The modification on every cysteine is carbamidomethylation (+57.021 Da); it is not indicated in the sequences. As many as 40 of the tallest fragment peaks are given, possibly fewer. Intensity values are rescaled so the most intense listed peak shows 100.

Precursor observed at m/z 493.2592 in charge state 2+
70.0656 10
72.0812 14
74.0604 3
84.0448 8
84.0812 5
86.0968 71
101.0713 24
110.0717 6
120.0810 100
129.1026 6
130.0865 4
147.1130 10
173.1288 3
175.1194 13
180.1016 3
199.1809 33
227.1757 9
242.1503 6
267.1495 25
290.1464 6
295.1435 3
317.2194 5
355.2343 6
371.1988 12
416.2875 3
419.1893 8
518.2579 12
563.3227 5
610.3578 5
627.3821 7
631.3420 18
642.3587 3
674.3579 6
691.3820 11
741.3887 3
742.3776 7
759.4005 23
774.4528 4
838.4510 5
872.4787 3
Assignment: FFQM[+15.9949]VGLK [90%]
PTMs: oxidation on M4
Elemental formula: C47H72N10O11S
Monoisotopic mass: 984.5103 Da
Precursor error: -6.5 ppm
Taxon: Mus musculus
Residues the ladder does not order: G6-L7
Labelled peaks: 120.0810 [immonium F] | 86.0968 [immonium L/I] | 267.1495 [a2] | 101.0713 [immonium Q] | 72.0812 [immonium V] | 691.3820 [y6] | 147.1130 [y1] | 84.0448 [immonium Q-NH3] | 627.3821 [y6-CH4SO] | 129.1026 [y1-H2O] | 674.3579 [y6-NH3] | 838.4510 [y7] | 317.2194 [y3] | 84.0812 [immonium K-NH3] | 563.3227 [y5] | 130.0865 [y1-NH3] | 774.4528 [y7-CH4SO] | 295.1435 [b2] | 416.2875 [y4]

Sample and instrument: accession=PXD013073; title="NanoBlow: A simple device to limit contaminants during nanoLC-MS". In terms of species, the sample is from Mus musculus. Sample conditions: material: brain tryptic digest; dose: 100 ng peptide injected. For digestion, trypsin was used. The peptide ions were fragmented by HCD; the mass spectrometer was Q Exactive.